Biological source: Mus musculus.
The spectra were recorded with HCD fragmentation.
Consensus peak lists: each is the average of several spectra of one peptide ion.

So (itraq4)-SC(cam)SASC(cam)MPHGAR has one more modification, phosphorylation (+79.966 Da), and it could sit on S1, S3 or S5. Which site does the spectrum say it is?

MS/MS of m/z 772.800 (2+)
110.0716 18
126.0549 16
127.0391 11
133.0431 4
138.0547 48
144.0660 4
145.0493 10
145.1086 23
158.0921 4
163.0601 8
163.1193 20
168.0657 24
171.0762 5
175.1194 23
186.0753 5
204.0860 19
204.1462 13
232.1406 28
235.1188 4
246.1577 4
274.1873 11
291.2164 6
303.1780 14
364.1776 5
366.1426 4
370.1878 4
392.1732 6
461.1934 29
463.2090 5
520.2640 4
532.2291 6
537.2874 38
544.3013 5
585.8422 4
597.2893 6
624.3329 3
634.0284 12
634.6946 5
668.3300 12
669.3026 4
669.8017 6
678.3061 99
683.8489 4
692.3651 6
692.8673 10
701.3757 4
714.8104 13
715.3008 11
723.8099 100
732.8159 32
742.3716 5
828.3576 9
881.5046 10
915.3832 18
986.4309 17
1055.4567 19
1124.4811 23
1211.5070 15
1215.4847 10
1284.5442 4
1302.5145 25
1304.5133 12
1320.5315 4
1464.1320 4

S3 is the modified position, so the peptide reads (itraq4)-SC(cam)S(ph)ASC(cam)MPHGAR. ion(s): b1 at 232.1406 and b2 at 392.1732 | fits: S3 | does not fit: S1. The signal assigned to y8 at 915.3832 and y9 at 986.4309 is compatible with S3 and not with S5.

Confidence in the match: 99%
Fragment matches:
110.0716	imm. H
133.0431	imm. C(cam)
145.1086	intact tag
158.0921	y1-NH3
175.1194	y1
204.1462	a1
232.1406	b1
235.1188	internal PH
246.1577	y2
303.1780	y3
364.1776	a2
392.1732	b2
461.1934	b3-H3PO4
520.2640	y5-NH3
532.2291	b4-H3PO4
537.2874	y5
668.3300	y6
723.8099	parent-H3PO4++
828.3576	y7
915.3832	y8
986.4309	y9
1055.4567	y10-H3PO4
1215.4847	y11-H3PO4